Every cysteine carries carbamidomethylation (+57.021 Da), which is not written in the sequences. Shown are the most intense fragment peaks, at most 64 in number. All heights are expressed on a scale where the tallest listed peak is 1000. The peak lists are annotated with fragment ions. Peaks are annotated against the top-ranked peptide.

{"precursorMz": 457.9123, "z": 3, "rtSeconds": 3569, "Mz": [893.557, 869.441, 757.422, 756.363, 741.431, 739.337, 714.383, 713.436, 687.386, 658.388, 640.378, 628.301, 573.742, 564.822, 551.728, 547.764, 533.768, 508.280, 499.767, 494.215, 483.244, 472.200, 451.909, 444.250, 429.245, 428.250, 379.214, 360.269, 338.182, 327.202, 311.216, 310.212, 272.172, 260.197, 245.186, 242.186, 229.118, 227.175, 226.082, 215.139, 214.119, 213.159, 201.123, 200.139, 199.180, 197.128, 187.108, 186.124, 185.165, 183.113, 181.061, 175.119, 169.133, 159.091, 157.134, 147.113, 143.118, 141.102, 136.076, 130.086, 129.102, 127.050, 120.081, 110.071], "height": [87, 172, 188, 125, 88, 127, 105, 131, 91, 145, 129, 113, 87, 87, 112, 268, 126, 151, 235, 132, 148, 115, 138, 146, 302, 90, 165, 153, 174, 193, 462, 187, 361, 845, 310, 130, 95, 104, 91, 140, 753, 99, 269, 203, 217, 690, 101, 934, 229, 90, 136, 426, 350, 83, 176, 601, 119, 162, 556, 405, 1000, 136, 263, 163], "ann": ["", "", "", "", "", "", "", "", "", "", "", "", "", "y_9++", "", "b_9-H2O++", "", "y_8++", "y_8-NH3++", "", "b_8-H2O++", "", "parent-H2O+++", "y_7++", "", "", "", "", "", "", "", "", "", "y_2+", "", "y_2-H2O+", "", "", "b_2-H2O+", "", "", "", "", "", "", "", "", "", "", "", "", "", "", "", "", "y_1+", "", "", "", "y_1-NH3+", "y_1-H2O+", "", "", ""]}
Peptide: QDLQNLRDEIK
Confidence: very high
Chemical formula: C57H98N18O21 | Theoretical neutral mass: 1370.7154 Da | Share of listed intensity explained: 28% | Bond coverage: 5 of 10 | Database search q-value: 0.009 | Protein: Syntaxin-4 (STX4, Q3SWZ3) | Protein positions: 81-91 | Protein's organism: Bos taurus

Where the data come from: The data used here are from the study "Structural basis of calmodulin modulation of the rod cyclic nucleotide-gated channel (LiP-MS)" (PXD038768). The origin of the sample is Bos taurus. Experimental condition: material: rod outer segment membranes. Digested with trypsin. The instrument in this experiment was Orbitrap Exploris 480; ions were fragmented by HCD.